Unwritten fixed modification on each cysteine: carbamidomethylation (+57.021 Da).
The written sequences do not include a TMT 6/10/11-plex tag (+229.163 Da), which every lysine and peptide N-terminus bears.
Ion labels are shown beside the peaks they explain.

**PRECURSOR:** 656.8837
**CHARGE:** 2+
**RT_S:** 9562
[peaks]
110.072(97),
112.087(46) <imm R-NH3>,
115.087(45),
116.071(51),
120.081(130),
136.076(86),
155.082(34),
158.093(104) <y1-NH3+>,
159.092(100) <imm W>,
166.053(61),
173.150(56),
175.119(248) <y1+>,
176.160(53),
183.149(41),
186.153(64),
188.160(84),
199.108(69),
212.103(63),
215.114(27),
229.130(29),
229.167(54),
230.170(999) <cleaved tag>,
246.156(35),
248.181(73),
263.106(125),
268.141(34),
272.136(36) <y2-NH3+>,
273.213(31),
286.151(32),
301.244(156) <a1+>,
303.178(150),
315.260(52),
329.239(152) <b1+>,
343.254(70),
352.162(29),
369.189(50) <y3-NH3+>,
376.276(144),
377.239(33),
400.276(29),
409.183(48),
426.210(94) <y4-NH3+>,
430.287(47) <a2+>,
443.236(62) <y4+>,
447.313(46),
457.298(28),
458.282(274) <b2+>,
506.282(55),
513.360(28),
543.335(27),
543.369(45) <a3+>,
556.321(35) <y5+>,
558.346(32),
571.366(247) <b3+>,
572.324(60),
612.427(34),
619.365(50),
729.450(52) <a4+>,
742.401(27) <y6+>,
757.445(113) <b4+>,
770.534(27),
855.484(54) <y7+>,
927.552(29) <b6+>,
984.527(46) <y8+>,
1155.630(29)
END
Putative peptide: VELWIGPNR, 99%
Modifications: only the fixed ones
Chemical formula: C58[13C]4H98N15[15N]O15
Share of listed intensity explained: 56%
Cleavages seen: 7 of 8
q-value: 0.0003
Measured neutral mass: 1311.753 Da

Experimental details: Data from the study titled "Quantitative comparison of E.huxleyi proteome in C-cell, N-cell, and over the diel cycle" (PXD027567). The sample under study is from Emiliania huxleyi. The proteins had been digested by trypsin. The spectra come from Q Exactive HF, and fragmentation was by HCD.